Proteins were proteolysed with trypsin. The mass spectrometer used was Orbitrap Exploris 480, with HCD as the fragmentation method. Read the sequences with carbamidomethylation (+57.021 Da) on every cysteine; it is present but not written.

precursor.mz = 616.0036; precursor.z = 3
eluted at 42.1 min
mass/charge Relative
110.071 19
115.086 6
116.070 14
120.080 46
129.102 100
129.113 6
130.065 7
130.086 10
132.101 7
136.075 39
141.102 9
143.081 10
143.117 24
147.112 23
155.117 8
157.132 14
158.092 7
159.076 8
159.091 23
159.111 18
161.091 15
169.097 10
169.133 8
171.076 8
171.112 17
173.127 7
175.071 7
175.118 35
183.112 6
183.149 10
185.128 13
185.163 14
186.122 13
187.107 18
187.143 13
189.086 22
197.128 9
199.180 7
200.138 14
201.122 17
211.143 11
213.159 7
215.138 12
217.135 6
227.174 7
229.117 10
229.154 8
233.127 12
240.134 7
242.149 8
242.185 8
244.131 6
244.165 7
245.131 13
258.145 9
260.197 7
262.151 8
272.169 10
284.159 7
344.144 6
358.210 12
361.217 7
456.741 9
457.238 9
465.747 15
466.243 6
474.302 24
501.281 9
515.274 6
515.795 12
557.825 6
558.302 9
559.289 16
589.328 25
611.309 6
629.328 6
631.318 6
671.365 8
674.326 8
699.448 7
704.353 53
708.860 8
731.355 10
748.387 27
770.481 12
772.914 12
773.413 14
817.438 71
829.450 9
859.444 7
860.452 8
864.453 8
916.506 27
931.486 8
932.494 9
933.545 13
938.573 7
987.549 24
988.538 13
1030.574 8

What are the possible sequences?
STLKDEGKAVLDDLVSR (confidence 0.99)

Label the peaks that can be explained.
m/z 175.118: y1
m/z 262.151: y2
m/z 361.217: y3
m/z 474.302: y4
m/z 589.328: y5
m/z 704.353: y6
m/z 817.438: y7
m/z 916.506: y8
m/z 987.549: y9
m/z 708.860: y13^2+
m/z 772.914: y14^2+
m/z 829.450: y15^2+
m/z 189.086: b2
m/z 674.326: b6
m/z 731.355: b7
m/z 859.444: b8
m/z 465.747: b9^2+
m/z 515.274: b10^2+
m/z 629.328: b12^2+
m/z 158.092: y1-NH3
m/z 171.076: b2-H2O
m/z 284.159: b3-H2O
m/z 456.741: b9-H2O^2+
m/z 457.238: b9-NH3^2+
m/z 161.091: a2
m/z 344.144: int(LDD)
m/z 129.113: R immonium
m/z 773.413: y14^2+ iso1

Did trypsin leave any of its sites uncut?
Missed cleavage count: 2; located after K4 and K8.